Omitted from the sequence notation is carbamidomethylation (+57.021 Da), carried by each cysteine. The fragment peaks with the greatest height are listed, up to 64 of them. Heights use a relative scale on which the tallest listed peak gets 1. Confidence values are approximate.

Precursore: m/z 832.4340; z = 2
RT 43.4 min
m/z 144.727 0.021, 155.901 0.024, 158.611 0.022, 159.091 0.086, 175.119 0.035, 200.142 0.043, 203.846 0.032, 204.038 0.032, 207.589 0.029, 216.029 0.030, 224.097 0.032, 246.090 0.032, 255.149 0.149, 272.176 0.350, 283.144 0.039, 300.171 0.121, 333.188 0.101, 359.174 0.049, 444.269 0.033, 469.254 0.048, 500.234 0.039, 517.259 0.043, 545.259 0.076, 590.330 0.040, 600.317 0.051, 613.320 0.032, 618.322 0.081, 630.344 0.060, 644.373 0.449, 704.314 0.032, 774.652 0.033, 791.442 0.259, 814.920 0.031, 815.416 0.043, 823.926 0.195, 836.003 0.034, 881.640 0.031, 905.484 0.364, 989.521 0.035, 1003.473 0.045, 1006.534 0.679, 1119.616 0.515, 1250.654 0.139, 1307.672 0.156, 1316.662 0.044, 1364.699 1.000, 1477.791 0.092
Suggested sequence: WLGGMLTNFPTIASR (confident)
Monoisotopic mass: 1662.8552 Da
Mass error: -1.1 ppm
Explained intensity: 81%
Bonds covered: 11 of 14
Protein match: Small ribosomal subunit protein uS2 (rpsB, A0A0D8FWS9)
Location: 99-113
Measured neutral mass: 1662.853 Da
Order taken from the database: P10-I12, A13-S14
Assigned peaks: y13 at 1364.699; y9 at 1006.534; y10 at 1119.616; y6 at 644.373; y8 at 905.484; a2 at 272.176; y7 at 791.442; parent-NH3^2+ at 823.926; y12 at 1307.672; y11 at 1250.654; b2 at 300.171; y3 at 333.188; y14 at 1477.791; immonium W at 159.091; b5 at 545.259; internal NFP at 359.174; b9-NH3 at 1003.473; a5 at 517.259; y1 at 175.119; internal GGM at 246.090

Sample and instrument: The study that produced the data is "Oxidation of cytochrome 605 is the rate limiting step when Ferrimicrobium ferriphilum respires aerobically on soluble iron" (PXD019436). Origin (species): Ferrimicrobium acidiphilum DSM 19497. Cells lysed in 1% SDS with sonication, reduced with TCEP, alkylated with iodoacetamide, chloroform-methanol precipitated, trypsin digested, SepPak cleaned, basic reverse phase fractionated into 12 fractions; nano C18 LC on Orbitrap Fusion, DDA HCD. Sample conditions: strain: DSM 19497; material: cells. Digested with trypsin. Instrument: Orbitrap Fusion (fragmentation by HCD).